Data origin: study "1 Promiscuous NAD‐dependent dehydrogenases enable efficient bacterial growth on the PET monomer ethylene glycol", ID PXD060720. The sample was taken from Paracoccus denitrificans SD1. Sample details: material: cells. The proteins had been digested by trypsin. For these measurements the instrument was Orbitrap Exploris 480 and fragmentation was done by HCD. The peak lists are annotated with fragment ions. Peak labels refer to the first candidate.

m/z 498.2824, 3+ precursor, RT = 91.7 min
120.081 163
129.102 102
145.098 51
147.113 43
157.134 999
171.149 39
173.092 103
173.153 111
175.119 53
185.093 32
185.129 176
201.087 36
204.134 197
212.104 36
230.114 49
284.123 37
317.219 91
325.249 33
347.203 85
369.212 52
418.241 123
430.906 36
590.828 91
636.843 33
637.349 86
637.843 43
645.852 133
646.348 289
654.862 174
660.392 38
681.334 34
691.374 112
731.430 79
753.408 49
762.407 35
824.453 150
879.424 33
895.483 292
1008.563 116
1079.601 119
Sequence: unassigned
Observed mass: 1491.825 Da